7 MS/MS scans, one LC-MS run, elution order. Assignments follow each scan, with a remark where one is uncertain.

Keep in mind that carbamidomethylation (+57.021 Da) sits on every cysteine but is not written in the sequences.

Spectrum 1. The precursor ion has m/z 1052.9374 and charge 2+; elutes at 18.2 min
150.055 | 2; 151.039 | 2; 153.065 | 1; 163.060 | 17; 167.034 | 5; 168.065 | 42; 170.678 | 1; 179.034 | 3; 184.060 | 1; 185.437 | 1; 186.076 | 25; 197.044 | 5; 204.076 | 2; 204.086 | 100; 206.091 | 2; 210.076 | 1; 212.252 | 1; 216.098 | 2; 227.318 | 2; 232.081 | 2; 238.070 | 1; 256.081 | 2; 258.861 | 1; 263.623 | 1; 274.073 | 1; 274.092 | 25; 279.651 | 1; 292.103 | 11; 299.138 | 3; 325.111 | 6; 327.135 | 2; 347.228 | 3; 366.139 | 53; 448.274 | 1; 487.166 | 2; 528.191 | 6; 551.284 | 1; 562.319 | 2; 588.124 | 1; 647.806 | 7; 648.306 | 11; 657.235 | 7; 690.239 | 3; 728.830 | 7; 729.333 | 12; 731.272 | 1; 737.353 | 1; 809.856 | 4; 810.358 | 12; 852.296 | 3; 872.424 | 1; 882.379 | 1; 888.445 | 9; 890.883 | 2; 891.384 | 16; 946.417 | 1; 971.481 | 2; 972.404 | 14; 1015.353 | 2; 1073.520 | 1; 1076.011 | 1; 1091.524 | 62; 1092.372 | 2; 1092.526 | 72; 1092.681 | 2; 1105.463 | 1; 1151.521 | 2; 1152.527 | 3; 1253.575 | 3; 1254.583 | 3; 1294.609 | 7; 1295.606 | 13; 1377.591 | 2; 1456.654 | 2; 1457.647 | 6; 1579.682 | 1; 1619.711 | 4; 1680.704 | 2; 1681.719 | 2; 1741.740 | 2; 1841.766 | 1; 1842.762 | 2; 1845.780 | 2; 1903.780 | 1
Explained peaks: none
Top candidate: no peptide assigned
Precursor neutral mass: 2103.860 Da

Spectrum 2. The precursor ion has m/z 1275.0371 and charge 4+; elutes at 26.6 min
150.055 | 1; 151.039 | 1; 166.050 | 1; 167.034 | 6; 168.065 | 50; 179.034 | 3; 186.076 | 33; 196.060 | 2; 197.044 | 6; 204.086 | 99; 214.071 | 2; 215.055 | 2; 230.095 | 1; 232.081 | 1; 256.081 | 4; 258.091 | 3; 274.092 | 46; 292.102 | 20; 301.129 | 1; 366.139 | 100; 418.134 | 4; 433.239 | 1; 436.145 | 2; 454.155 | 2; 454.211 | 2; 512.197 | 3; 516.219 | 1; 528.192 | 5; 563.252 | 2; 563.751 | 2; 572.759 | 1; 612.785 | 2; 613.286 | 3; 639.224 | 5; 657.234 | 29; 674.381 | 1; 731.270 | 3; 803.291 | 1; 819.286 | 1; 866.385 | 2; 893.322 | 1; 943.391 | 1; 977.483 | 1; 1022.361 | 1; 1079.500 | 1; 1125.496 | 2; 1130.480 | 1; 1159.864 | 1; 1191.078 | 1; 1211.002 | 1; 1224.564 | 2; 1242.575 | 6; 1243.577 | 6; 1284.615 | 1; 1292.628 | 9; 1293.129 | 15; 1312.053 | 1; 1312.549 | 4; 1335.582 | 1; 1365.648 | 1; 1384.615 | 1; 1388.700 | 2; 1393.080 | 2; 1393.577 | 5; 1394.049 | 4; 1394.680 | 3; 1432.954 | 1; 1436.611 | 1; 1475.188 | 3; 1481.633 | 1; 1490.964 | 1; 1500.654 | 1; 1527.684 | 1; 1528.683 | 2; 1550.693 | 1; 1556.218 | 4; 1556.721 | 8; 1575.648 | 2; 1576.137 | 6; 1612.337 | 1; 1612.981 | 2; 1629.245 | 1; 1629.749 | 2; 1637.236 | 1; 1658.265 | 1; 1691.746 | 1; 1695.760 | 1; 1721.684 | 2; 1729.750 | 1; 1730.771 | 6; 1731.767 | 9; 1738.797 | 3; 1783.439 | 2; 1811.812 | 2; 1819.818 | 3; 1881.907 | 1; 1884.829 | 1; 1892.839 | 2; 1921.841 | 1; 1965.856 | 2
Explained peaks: 433.239 = y4, 674.381 = y6 +LQ, 977.483 = y9 +TSD, 1388.700 = y14, 1881.907 = y18, 168.065 = HexNAc-2H2O oxonium, 186.076 = HexNAc-H2O oxonium, 204.086 = HexNAc oxonium, 274.092 = NeuAc-H2O oxonium, 292.102 = NeuAc oxonium, 366.139 = HexHexNAc oxonium, 512.197 = HexHexNAcFuc oxonium, 528.192 = Hex2HexNAc oxonium, 657.234 = HexHexNAcNeuAc oxonium, 1191.078 = Y0++, 1292.628 = Y1++, 1365.648 = Y1+Fuc++, 1475.188 = Y3++, 1556.218 = Y4++, 1637.236 = Y5++, 1293.129 = Y1++ 13C, 1556.721 = Y4++ 13C
Top candidate: NN(HexNAc5Hex6Fuc1NeuAc2)ATVHEQVGGPSLTSDLQAQSK
Est. probability: 0.90
Monoisotopic mass: 5096.1244 Da
Precursor neutral mass: 5096.119 Da
Stretches of unproven order: N1-V5, H6-V9, G10-L14, T15-D17, L18-Q19, A20-K23

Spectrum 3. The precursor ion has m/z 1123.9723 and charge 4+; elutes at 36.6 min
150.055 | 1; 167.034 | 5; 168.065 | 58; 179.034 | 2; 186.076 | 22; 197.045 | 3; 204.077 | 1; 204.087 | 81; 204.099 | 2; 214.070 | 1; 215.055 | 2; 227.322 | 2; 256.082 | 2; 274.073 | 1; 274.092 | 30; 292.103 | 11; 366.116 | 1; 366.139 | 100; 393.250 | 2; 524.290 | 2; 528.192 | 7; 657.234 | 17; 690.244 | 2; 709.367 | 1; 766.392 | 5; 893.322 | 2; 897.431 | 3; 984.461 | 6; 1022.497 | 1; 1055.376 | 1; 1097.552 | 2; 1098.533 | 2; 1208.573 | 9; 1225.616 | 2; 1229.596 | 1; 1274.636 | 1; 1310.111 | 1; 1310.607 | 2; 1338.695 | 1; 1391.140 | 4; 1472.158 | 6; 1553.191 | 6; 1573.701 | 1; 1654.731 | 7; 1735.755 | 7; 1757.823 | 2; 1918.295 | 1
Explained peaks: 393.250 = y3 +FVK, 524.290 = y4 +M, 709.367 = y6 +NA, 766.392 = y7 +G, 897.431 = y8 +M, 984.461 = y9 +S, 1097.552 = y10 +L, 1225.616 = y11 +Q, 1338.695 = y12 +L, 1229.596 = b11, 1208.573 = y11-NH3, 168.065 = HexNAc-2H2O oxonium, 186.076 = HexNAc-H2O oxonium, 204.087 = HexNAc oxonium, 274.092 = NeuAc-H2O oxonium, 292.103 = NeuAc oxonium, 366.139 = HexHexNAc oxonium, 528.192 = Hex2HexNAc oxonium, 657.234 = HexHexNAcNeuAc oxonium, 1310.111 = Y2++, 1391.140 = Y3++, 1472.158 = Y4++, 1553.191 = Y5++, 1310.607 = Y2++ 13C
Top candidate: TLN(HexNAc5Hex6NeuAc1)QSSDELQLSMGNAMFVK isolated at M+1
Est. probability: 0.90
Monoisotopic mass: 4490.8596 Da
Precursor neutral mass: 4491.860 Da (M+1 peak)
Stretches of unproven order: T1-E8, N15-A16, F18-K20

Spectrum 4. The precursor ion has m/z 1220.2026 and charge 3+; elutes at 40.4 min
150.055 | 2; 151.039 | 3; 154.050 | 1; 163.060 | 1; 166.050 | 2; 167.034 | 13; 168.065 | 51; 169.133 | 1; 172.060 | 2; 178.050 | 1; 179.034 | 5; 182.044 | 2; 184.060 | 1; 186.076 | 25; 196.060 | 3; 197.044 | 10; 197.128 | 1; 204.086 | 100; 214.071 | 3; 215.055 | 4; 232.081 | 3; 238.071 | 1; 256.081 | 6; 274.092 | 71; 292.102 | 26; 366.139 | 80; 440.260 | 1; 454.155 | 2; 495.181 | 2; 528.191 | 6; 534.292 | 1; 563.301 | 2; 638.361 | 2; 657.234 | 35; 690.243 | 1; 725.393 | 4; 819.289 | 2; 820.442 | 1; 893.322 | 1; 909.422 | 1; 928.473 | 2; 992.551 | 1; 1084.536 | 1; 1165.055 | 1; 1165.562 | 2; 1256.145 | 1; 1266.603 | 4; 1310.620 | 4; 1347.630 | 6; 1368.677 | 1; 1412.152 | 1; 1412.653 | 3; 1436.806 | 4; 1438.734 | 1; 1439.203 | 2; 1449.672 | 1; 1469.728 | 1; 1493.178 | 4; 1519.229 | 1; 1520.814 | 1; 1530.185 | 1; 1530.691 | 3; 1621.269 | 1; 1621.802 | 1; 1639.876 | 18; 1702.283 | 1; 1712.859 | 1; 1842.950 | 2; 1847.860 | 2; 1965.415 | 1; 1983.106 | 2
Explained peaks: none
Top candidate: no reliable match
Precursor neutral mass: 3657.586 Da

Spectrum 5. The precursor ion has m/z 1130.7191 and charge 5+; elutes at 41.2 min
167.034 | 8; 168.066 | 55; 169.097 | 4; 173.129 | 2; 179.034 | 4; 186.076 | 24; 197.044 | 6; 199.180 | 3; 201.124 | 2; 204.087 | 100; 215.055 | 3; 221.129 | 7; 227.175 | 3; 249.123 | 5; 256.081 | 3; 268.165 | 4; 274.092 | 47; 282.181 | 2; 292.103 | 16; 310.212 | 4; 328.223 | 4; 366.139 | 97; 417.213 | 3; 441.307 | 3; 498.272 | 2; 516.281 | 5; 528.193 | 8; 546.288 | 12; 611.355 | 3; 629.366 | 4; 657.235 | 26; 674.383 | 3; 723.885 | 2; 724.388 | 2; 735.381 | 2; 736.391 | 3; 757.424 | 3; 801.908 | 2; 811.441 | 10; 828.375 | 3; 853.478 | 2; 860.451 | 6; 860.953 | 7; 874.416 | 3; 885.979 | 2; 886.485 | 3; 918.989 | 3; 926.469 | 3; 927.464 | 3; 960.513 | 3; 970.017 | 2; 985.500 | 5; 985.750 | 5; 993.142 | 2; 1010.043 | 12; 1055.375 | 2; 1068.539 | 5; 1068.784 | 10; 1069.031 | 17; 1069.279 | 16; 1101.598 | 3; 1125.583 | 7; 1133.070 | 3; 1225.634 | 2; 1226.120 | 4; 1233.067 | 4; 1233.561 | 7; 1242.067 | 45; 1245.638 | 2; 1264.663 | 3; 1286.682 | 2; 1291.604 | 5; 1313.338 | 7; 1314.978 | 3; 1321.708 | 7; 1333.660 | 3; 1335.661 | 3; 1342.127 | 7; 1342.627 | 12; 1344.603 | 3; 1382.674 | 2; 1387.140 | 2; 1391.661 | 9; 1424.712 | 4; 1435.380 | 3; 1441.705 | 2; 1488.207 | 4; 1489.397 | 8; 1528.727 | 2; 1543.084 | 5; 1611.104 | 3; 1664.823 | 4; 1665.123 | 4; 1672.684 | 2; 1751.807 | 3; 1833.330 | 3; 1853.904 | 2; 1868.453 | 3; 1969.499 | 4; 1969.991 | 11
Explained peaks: 735.381 = y6, 1125.583 = y10, 1321.708 = y12 +PV, 227.175 = b2 +II, 328.223 = b3 +T, 441.307 = b4 +I, 310.212 = b3-H2O, 199.180 = a2, 168.066 = HexNAc-2H2O oxonium, 186.076 = HexNAc-H2O oxonium, 204.087 = HexNAc oxonium, 274.092 = NeuAc-H2O oxonium, 292.103 = NeuAc oxonium, 366.139 = HexHexNAc oxonium, 528.193 = Hex2HexNAc oxonium, 657.235 = HexHexNAcNeuAc oxonium, 1245.638 = Y0+++, 1313.338 = Y1+++, 1543.084 = Y5+++, 1969.499 = Y1++, 173.129 = int VT-CO, 201.124 = int VT, 736.391 = y6 13C, 1969.991 = Y1++ 13C
Top candidate: IITILEEEMN(HexNAc4Hex5NeuAc1)VSVCGLYTYGKPVPGHVTVSICR isolated at M+1
Est. probability: 0.90
Monoisotopic mass: 5647.5652 Da
Precursor neutral mass: 5648.559 Da (M+1 peak)
Stretches of unproven order: L5-K21, P22-V23, P24-V27, T28-R33

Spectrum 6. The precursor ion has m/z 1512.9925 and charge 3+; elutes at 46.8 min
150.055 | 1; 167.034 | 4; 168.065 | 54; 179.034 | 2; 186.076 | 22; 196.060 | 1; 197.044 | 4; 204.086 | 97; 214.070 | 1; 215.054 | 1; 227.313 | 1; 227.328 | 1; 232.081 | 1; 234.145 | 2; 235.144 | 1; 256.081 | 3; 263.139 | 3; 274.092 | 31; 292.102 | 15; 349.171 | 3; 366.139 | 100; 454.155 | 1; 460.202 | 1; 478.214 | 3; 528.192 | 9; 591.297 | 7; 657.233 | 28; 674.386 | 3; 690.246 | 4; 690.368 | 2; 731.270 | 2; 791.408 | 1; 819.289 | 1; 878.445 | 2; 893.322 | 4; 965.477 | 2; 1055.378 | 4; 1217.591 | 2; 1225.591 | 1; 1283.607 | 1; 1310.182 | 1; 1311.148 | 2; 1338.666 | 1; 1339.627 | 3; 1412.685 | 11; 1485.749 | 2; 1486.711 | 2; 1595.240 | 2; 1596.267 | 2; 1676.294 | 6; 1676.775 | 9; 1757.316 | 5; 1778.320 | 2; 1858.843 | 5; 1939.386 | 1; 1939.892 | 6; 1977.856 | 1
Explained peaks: 234.145 = y2 +SK, 349.171 = y3 +D, 478.214 = y4 +E, 591.297 = y5 +L, 690.368 = y6 +V, 791.408 = y7 +T, 878.445 = y8 +S, 965.477 = y9 +S, 1283.607 = y12 +FGN, 263.139 = b2 +VY, 674.386 = b6, 1225.591 = b10, 1338.666 = b11 +L, 1485.749 = b12 +F, 460.202 = y4-H2O, 235.144 = a2, 168.065 = HexNAc-2H2O oxonium, 186.076 = HexNAc-H2O oxonium, 204.086 = HexNAc oxonium, 274.092 = NeuAc-H2O oxonium, 292.102 = NeuAc oxonium, 366.139 = HexHexNAc oxonium, 528.192 = Hex2HexNAc oxonium, 657.233 = HexHexNAcNeuAc oxonium, 1311.148 = Y0++, 1412.685 = Y1++, 1595.240 = Y3++
Top candidate: VYLQGLIDCYLFGN(HexNAc4Hex5NeuAc1)SSTVLEDSK isolated at M+2
Est. probability: 0.90
Monoisotopic mass: 4533.9501 Da
Precursor neutral mass: 4535.956 Da (M+2 peak)
Stretches of unproven order: V1-Y2, L3-L6, I7-Y10, G13-N14, S22-K23

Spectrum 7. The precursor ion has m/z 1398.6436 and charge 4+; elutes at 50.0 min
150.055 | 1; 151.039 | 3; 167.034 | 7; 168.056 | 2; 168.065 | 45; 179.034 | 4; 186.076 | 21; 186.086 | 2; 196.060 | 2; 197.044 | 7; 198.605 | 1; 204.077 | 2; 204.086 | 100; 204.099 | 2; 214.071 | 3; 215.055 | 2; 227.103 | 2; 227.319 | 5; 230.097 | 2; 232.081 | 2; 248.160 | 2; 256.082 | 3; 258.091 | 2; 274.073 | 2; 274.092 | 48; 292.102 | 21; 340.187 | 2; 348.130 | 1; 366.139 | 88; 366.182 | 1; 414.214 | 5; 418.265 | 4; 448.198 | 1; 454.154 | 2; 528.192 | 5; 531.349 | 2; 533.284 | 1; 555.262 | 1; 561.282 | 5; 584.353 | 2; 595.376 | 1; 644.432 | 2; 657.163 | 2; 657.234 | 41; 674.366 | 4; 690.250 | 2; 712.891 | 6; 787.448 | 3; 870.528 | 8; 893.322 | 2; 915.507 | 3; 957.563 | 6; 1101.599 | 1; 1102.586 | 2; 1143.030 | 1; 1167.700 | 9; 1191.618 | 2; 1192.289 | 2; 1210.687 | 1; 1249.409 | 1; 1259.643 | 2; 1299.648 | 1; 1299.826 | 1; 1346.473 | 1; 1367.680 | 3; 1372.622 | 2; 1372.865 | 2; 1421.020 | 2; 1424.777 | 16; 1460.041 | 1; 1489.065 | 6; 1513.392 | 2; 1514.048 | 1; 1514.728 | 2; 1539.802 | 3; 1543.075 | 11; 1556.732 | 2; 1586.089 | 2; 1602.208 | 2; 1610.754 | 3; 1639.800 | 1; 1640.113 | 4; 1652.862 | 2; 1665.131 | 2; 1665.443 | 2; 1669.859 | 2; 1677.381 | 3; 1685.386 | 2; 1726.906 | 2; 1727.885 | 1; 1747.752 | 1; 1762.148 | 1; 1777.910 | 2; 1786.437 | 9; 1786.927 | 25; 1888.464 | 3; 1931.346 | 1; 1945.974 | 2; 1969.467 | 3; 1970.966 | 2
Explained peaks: 248.160 = y2 +TK, 418.265 = y4 +GL, 531.349 = y5 +L, 644.432 = y6 +L, 870.528 = y8 +PE, 957.563 = y9 +S, 1167.700 = y11 +PL, 584.353 = y11++, 1424.777 = y13 +PC, 712.891 = y13++, 1539.802 = y14 +D, 414.214 = b3 +LYH, 561.282 = b4 +F, 674.366 = b5 +L, 787.448 = b6 +L, 915.507 = b8 +GA, 1101.599 = b9 +W, 198.605 = b3-H2O++, 533.284 = a4, 168.065 = HexNAc-2H2O oxonium, 186.076 = HexNAc-H2O oxonium, 204.086 = HexNAc oxonium, 366.139 = HexHexNAc oxonium, 528.192 = Hex2HexNAc oxonium, 1421.020 = Y5+++, 1786.437 = Y1++, 186.086 = int NA, 227.103 = int PE, 230.097 = int PC-CO, 258.091 = int PC, 340.187 = int PEL, 448.198 = int YHF, 555.262 = int PCPLS, 1786.927 = Y1++ 13C
Top candidate: LYHFLLGAWSLNATELDPCPLSPELLGLTK, glycosylated (about 2223 Da of glycan, composition uncertain)
Est. probability: 0.90
Precursor neutral mass: 5590.545 Da

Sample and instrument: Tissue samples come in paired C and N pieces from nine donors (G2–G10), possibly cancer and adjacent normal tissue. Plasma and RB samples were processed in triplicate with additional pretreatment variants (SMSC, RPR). Proteins digested either in solution (ISD) or by protein aggregation capture (PAC); optional plasma pretreatments coded SMSC and RPR; LC-MS/MS proteomics. The digestion used trypsin. Fragmentation used: HCD.